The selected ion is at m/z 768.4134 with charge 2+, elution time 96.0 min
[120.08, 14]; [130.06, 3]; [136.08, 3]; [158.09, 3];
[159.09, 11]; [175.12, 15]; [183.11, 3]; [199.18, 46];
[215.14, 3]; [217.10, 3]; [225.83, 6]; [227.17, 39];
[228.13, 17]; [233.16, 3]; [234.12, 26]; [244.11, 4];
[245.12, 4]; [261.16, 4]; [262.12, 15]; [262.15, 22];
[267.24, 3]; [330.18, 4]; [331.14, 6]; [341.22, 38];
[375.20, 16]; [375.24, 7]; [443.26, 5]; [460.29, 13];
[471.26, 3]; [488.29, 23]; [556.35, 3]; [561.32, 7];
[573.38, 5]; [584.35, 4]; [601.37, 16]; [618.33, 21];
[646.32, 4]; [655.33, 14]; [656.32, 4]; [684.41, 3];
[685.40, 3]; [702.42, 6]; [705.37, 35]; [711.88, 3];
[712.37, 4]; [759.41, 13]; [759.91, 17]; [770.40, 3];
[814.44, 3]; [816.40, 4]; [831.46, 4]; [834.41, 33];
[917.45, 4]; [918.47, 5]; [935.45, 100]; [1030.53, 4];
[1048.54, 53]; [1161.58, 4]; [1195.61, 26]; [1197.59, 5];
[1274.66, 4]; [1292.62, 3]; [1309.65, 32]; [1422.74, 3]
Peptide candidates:
1. ILNFLTESGWISR, firm, 99%
Chemical formula: C71H110N18O20 | Calculated monoisotopic mass: 1534.8144 Da | Matched intensity: 92% | Backbone bonds with an ion: 12 of 12 | Source protein: Transcriptional adapter 2-beta (TADA2B, Q86TJ2) | Residues: 405-417 | Organism: Homo sapiens
Annotated peaks: 175.12 y1; 262.15 y2; 561.32 y4; 618.33 y5; 705.37 y6; 834.41 y7; 935.45 y8; 1048.54 y9; 1195.61 y10; 1309.65 y11; 655.33 y11(2+); 1422.74 y12; 711.88 y12(2+); 227.17 b2; 341.22 b3; 488.29 b4; 601.37 b5; 702.42 b6; 831.46 b7; 1161.58 b10; 158.09 y1-17; 245.12 y2-17; 816.40 y7-18; 917.45 y8-18; 1030.53 y9-18; 1292.62 y11-17; 646.32 y11-18(2+); 471.26 b4-17; 584.35 b5-17; 684.41 b6-18; 685.40 b6-17; 814.44 b7-17; 199.18 a2; 460.29 a4; 573.38 a5; 759.41 parent-18(2+); 759.91 parent-17(2+); 215.14 internal-LT; 228.13 internal-LN; 233.16 internal-FL-28; 234.12 internal-NF-28; 244.11 internal-GW; 261.16 internal-FL; 262.12 internal-NF; 331.14 internal-SGW; 375.20 internal-LNF; 120.08 imm. F; 159.09 imm. W

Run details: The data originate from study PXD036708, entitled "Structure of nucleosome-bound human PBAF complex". The sample derives from Homo sapiens. Proteins were cut into peptides with trypsin. Fragment spectra were generated by HCD and measured on Q Exactive.